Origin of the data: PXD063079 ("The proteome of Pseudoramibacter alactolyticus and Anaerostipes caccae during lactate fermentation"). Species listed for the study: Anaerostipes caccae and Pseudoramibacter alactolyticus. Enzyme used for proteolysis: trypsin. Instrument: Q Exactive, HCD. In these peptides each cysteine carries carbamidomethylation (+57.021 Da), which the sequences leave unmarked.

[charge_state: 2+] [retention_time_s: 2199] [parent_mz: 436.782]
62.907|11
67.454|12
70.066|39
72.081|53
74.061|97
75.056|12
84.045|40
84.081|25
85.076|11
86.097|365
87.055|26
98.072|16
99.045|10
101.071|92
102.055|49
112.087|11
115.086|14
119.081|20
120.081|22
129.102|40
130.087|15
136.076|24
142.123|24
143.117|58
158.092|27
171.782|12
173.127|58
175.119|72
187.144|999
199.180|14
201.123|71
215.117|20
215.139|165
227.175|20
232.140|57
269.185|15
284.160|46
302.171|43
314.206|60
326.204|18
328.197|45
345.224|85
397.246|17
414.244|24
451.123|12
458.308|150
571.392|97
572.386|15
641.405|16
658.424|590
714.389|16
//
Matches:
1) TLSLLLGR	very strong, 99%
Calculated monoisotopic mass: 871.5491 Da
From protein: ATP synthase subunit alpha (atpA, E6MDW1)
Location: 270-277
Peak annotations:
a2 187.144
y6 658.424
imm(L/I) 86.097
b2 215.139
y4 458.308
a1 74.061
y5 571.392
y3 345.224
y1 175.119
internal-LS 201.123
internal-LSL 314.206
internal-LS-28 173.127
y2 232.140
b3-18 284.160
y3-17 328.197
b3 302.171
y1-17 158.092
internal-LL 227.175
b4-18 397.246
internal-LL-28 199.180
imm(R-17) 112.087